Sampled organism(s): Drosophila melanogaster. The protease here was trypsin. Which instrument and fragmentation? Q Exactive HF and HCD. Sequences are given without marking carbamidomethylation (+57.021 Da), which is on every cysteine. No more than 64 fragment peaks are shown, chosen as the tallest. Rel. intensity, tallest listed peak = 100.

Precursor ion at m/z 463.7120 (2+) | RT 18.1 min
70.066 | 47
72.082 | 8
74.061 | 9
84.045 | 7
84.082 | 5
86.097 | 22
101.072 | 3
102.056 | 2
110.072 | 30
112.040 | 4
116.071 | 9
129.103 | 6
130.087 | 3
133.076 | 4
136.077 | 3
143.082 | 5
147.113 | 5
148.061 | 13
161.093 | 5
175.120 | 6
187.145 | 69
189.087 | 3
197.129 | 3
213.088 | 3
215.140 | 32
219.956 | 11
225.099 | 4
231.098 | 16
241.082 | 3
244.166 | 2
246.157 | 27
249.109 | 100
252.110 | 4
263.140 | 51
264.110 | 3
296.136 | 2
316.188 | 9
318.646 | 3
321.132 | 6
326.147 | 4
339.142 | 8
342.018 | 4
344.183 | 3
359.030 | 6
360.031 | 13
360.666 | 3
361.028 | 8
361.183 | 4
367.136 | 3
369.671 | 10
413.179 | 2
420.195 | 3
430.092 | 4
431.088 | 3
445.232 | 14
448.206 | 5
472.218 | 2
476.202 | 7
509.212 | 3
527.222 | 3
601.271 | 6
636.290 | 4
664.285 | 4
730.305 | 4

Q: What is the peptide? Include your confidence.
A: STHSNHPF
Confidence: confident

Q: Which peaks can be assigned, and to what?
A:
| m/z | ion |
|---|---|
| 249.109 | y4-NH3(2+) |
| 263.140 | y2 |
| 70.066 | Imm-P |
| 110.072 | Imm-H |
| 369.671 | y6(2+) |
| 74.061 | Imm-T |
| 339.142 | int(HSN) |
| 476.202 | int(HSNH) |
| 601.271 | y5 |
| 321.132 | int(HSN-H2O) |
| 161.093 | a2 |
| 225.099 | int(HS) |
| 664.285 | b6 |
| 252.110 | int(NH) |
| 636.290 | a6 |
| 326.147 | b3 |
| 527.222 | b5 |
| 360.666 | y6-H2O(2+) |
| 509.212 | b5-H2O |
| 420.195 | y7(2+) |
| 189.087 | b2 |
| 413.179 | b4 |

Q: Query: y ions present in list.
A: y2, y5, y6 and y7.

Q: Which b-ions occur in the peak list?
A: b2, b3, b4, b5 and b6.

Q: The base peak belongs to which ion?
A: It is y4-NH3(2+) at m/z 249.109: the last 4 residues (NHPF), charge 2+ after loss of ammonia.